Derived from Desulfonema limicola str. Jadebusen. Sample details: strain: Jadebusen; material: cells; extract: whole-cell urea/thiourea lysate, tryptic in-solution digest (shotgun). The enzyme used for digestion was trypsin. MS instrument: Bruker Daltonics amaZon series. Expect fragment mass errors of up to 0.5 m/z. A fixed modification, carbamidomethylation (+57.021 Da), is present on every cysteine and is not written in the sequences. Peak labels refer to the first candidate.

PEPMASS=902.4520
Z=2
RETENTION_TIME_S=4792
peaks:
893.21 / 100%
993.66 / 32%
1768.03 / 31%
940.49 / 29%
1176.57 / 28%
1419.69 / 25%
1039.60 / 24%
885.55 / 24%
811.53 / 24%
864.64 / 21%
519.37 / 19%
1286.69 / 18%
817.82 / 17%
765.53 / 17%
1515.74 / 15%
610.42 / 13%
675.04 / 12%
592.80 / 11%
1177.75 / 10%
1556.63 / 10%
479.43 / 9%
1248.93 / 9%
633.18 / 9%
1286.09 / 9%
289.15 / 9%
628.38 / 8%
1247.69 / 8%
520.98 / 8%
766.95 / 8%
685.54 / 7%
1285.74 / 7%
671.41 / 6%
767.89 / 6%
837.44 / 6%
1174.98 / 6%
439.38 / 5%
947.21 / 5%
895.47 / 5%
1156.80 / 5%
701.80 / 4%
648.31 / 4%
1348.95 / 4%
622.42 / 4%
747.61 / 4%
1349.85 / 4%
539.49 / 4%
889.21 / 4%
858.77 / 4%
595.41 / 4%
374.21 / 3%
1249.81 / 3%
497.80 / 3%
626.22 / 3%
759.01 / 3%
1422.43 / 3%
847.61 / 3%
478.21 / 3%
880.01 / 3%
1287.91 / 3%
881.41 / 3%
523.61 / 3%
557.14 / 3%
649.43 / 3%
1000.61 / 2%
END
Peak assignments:
mz,ion
289.15,y2
519.37,y4
648.31,y5
811.53,y6
940.49,y7
1039.60,y8
1176.57,y9
1247.69,y10
675.04,y11 2+
1419.69,y12
766.95,y13 2+
817.82,y14 2+
628.38,b7
765.53,b8
864.64,b9
993.66,b10
1156.80,b11
1285.74,b12
1515.74,b14
439.38,b5-NH3
539.49,b6-H2O
610.42,b7-H2O
747.61,b8-H2O
893.21,precursor-H2O 2+
1177.75,y9 13C
Best candidate: GITIATAHVEYETENR (prob. 0.99)
Intensity explained: 64%
Bond coverage: 12 of 15
Order not fixed by the main ion series: G1-I2, T13-E14, N15-R16